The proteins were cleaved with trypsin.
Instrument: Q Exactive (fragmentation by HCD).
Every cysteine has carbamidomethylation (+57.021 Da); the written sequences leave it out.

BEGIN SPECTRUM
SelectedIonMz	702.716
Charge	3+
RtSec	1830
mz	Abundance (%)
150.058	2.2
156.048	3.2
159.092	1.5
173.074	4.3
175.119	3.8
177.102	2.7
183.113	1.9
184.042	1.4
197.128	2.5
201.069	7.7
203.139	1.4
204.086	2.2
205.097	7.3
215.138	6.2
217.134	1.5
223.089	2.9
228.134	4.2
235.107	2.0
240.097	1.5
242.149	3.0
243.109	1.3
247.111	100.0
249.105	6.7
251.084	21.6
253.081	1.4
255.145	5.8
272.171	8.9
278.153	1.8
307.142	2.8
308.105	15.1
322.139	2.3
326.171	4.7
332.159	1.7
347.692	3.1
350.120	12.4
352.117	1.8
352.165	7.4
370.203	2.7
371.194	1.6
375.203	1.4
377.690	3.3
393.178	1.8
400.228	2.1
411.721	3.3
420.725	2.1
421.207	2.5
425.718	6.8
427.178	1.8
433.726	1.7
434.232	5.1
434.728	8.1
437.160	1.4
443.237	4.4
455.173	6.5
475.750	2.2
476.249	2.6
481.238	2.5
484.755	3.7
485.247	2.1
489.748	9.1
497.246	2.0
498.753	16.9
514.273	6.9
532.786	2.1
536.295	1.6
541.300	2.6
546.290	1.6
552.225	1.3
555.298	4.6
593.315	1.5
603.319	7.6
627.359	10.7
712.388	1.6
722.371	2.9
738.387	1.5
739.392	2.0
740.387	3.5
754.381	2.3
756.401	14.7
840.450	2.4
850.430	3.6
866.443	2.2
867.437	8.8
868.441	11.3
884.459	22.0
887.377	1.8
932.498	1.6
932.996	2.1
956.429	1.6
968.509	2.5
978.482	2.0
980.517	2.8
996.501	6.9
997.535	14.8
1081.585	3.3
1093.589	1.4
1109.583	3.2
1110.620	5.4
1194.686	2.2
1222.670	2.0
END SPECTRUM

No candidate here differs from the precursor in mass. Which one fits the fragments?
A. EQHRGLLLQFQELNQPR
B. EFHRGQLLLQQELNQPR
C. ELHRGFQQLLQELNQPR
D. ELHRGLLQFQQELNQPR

Candidate C.

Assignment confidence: very strong, 99%
Fragment matches: 175.119 [y1]; 177.102 [internal GF-CO]; 205.097 [internal GF]; 215.138 [a2]; 228.134 [internal LN]; 242.149 [internal QL]; 243.109 [internal NQ]; 255.145 [y2-NH3]; 272.171 [y2]; 371.194 [internal LQE]; 400.228 [y3]; 425.718 [b7-H2O 2+]; 433.726 [y7-H2O 2+]; 434.728 [b7 2+]; 489.748 [b8-H2O 2+]; 497.246 [y4-NH3]; 498.753 [b8 2+]; 514.273 [y4]; 536.295 [b4]; 546.290 [b9-H2O 2+]; 555.298 [b9 2+]; 593.315 [b5]; 603.319 [b10-NH3 2+]; 627.359 [y5]; 712.388 [a6]; 722.371 [b6-H2O]; 738.387 [y6-H2O]; 740.387 [b6]; 756.401 [y6]; 840.450 [a7]; 850.430 [b7-H2O]; 866.443 [y7-H2O]; 867.437 [y7-NH3]; 868.441 [b7]; 884.459 [y7]; 932.498 [y15 2+]; 932.996 [y15 2+ 13C]; 968.509 [a8]; 978.482 [b8-H2O]; 980.517 [y8-NH3]; 996.501 [b8]; 997.535 [y8]; 1081.585 [a9]; 1093.589 [y9-NH3]; 1109.583 [b9]; 1110.620 [y9]; 1222.670 [b10]